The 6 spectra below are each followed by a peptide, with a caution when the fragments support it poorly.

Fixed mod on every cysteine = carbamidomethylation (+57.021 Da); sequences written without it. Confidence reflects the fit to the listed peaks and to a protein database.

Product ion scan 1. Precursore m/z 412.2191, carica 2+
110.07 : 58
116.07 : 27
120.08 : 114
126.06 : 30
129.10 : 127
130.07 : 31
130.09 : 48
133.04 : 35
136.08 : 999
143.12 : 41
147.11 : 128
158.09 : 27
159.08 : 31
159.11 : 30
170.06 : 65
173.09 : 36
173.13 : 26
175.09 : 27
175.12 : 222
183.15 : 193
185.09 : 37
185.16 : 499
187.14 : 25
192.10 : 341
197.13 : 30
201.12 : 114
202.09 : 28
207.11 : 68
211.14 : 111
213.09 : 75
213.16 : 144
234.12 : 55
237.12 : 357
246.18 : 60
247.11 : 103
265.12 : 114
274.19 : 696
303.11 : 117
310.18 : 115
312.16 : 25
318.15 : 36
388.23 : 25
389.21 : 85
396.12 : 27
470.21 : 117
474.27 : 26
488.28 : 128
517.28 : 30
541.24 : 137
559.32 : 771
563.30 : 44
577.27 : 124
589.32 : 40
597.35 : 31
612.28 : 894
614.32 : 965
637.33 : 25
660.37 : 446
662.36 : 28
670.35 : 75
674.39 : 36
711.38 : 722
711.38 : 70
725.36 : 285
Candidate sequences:
#1 YTAVDVR: confident
Interpreted peaks: 136.08 imm(Y), 158.09 y1-17, 175.12 y1, 237.12 a2, 247.11 b2-18, 265.12 b2, 274.19 y2, 318.15 b3-18, 389.21 y3, 488.28 y4, 559.32 y5, 660.37 y6

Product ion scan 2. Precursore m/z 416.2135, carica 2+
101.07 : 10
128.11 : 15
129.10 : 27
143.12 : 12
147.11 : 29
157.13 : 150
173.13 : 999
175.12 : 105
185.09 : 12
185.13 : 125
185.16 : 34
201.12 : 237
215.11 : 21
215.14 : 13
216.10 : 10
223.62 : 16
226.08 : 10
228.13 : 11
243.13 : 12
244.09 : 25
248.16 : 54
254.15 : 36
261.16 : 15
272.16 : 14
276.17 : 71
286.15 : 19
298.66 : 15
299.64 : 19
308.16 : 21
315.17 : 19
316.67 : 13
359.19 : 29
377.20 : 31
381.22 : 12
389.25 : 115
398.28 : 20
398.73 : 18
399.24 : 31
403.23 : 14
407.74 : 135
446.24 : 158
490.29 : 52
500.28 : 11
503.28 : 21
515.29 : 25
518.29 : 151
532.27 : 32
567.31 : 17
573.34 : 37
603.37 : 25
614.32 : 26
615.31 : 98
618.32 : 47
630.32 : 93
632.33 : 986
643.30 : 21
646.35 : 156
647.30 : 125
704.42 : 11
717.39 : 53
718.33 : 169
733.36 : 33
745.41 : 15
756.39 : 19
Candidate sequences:
#1 IADELDR: fairly confident
Interpreted peaks: 157.13 a2, 175.12 y1, 185.13 b2, 272.16 a3, 403.23 y3, 532.27 y4, 647.30 y5, 718.33 y6

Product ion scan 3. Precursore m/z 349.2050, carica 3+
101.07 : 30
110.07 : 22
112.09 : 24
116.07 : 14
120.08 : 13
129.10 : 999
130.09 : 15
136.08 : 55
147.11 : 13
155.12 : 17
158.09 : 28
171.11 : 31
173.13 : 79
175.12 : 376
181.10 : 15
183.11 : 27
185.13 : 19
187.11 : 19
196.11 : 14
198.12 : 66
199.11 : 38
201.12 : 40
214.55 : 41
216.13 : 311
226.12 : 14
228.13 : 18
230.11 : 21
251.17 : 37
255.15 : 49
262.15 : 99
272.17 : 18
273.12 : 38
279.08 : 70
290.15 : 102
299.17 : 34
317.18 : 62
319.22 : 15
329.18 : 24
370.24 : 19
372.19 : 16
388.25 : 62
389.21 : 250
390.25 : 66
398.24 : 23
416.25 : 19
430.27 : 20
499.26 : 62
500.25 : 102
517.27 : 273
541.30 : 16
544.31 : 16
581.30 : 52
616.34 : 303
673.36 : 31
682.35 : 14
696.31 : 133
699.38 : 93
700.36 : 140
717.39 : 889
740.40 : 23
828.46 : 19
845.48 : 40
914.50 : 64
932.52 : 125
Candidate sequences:
#1 LSKTVQVDR: confident
Interpreted peaks: 101.07 imm(Q), 112.09 imm(R-17), 158.09 y1-17, 173.13 a2, 175.12 y1, 183.11 b2-18, 198.12 int(SK-18), 201.12 b2, 216.13 int(SK), 228.13 int(VQ), 273.12 y2-17, 290.15 y2, 299.17 int(SKT-18), 317.18 int(SKT), 329.18 int(TVQ), 372.19 y3-17, 389.21 y3, 416.25 int(SKTV), 430.27 b4, 499.26 y4-18, 500.25 y4-17, 517.27 y4, 616.34 y5, 699.38 y6-18, 700.36 y6-17, 717.39 y6, 828.46 y7-17, 845.48 y7, 914.50 y8-18, 932.52 y8

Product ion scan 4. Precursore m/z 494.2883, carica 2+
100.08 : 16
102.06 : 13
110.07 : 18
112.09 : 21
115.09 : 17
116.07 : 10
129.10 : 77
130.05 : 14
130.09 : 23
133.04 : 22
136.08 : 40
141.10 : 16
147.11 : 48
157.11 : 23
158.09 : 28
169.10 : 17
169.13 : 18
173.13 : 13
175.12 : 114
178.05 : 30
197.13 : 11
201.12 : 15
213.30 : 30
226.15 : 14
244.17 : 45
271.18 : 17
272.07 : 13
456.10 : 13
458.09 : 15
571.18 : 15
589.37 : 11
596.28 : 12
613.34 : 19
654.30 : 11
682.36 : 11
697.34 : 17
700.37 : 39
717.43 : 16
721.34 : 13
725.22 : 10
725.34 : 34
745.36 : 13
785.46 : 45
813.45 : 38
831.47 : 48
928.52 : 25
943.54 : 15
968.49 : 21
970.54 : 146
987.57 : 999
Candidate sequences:
#1 RNQTLSLR: tentative
#2 RNQTISLR: tentative
Interpreted peaks (first sequence): 112.09 imm(R-17), 157.11 y1-18, 158.09 y1-17, 175.12 y1, 271.18 y2-17, 589.37 y5, 613.34 b5, 682.36 b6-18, 700.37 b6, 717.43 y6, 785.46 a7, 813.45 b7, 831.47 y7, 987.57 p

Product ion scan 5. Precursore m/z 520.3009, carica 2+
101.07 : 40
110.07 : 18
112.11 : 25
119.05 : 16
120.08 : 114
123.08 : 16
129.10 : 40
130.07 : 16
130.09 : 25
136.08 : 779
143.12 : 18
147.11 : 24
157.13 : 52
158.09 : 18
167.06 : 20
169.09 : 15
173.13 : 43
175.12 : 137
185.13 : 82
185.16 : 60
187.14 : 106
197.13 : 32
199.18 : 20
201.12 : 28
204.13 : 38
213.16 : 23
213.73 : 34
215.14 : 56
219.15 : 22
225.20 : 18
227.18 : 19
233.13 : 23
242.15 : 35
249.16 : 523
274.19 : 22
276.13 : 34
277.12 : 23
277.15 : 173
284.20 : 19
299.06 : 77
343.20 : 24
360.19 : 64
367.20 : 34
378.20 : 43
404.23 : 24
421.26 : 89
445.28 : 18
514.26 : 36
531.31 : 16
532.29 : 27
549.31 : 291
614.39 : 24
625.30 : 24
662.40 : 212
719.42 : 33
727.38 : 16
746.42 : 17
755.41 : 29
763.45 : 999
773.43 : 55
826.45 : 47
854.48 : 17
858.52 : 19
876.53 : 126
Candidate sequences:
#1 YLTIQFVR: confident
Interpreted peaks: 101.07 imm(Q), 120.08 imm(F), 136.08 imm(Y), 158.09 y1-17, 175.12 y1, 187.14 int(LT-28), 197.13 int(LT-18), 215.14 int(LT), 242.15 int(IQ), 249.16 a2, 274.19 y2, 276.13 int(QF), 277.15 b2, 343.20 int(TIQ), 360.19 b3-18, 378.20 b3, 404.23 y3-17, 421.26 y3, 531.31 y4-18, 532.29 y4-17, 549.31 y4, 662.40 y5, 746.42 y6-17, 763.45 y6, 858.52 y7-18, 876.53 y7

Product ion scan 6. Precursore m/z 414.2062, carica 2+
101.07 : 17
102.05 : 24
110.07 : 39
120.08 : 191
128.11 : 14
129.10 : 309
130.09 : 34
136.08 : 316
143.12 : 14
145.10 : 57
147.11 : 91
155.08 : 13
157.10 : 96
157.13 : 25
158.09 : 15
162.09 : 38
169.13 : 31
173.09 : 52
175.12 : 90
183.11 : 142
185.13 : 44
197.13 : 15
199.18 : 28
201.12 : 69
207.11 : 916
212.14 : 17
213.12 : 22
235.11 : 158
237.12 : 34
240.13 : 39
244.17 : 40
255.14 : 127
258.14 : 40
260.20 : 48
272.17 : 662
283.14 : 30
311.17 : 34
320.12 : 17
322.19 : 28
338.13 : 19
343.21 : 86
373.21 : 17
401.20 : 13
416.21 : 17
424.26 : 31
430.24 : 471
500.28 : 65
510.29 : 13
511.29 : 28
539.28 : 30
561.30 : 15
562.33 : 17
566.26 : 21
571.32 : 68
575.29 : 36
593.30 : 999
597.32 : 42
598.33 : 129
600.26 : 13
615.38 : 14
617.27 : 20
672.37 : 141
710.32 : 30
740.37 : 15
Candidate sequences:
#1 SFYSAPR: confident
Interpreted peaks: 120.08 imm(F), 136.08 imm(Y), 158.09 y1-17, 175.12 y1, 207.11 a2, 235.11 b2, 255.14 y2-17, 272.17 y2, 343.21 y3, 430.24 y4, 575.29 y5-18, 593.30 y5, 740.37 y6

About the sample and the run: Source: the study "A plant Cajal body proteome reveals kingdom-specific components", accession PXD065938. The origin of the sample is Nicotiana benthamiana. Enzymatic digestion was performed using trypsin. These are deconvoluted peaks, so an ion of higher charge, the precursor included, can appear at its 1+ m/z.